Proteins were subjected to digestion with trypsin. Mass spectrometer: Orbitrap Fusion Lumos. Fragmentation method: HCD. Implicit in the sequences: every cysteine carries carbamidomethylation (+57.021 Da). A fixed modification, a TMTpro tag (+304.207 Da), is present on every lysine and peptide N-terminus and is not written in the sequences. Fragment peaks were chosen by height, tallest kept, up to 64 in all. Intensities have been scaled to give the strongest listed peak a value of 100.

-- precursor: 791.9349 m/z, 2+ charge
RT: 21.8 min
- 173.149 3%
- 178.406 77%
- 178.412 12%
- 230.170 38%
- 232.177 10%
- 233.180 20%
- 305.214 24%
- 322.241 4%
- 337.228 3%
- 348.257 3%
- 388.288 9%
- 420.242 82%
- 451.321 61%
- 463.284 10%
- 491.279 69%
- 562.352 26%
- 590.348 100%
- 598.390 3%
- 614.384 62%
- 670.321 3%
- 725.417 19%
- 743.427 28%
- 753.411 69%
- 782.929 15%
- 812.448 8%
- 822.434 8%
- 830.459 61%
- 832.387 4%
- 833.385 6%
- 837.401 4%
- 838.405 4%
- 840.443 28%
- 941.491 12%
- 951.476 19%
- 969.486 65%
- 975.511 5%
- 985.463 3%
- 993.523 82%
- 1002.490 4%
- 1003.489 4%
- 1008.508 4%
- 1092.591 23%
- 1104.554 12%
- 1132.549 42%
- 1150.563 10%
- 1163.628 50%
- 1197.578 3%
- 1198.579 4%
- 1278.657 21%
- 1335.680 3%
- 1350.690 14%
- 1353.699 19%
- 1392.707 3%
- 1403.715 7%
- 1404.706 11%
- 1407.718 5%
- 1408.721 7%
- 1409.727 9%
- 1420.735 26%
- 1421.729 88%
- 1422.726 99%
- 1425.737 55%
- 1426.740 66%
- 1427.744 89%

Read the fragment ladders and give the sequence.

The uncharged mass of the precursor at m/z 791.9349 (2+) is 1581.855 Da.

y series, read from the C-terminus, beginning at water plus a proton (19.018):
y1 451.321: +432.303 = K(+304.21)
y2 614.384: +163.063 = Y
y3 743.427: +129.043 = E
y4 830.459: +87.032 = S
y5 993.523: +163.064 = Y
y6 1092.591: +99.068 = V
y7 1163.628: +71.037 = A
From the last y ion up to MH+: 419.23 = D with the terminal +304.21

b ladder, read from the N-terminal end, beginning with a proton (1.007):
b1 420.242: +419.235 = D with the terminal +304.21
b2 491.279: +71.037 = A
b3 590.348: +99.069 = V
b4 753.411: +163.063 = Y
b5 840.443: +87.032 = S
b6 969.486: +129.043 = E
b7 1132.549: +163.063 = Y
Mass difference, last b ion to MH+ minus H2O: 432.30 = K(+304.21)

The peptide assignment is DAVYSEYK, for which the calculated mass is 1581.854 Da.

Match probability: 99%
Fragment ions:
- b3, 590.348
- b1, 420.242
- y5, 993.523
- b4, 753.411
- b2, 491.279
- b6, 969.486
- y2, 614.384
- y1, 451.321
- y4, 830.459
- y7, 1163.628
- b7, 1132.549
- b5, 840.443
- y3, 743.427
- a3, 562.352
- cleaved tag, 305.214
- y6, 1092.591
- b6-H2O, 951.476
- y3-H2O, 725.417
- precursor-H2O^2+, 782.929
- a7, 1104.554
- a6, 941.491
- a2, 463.284
- y4-H2O, 812.448
- b5-H2O, 822.434
- y5-H2O, 975.511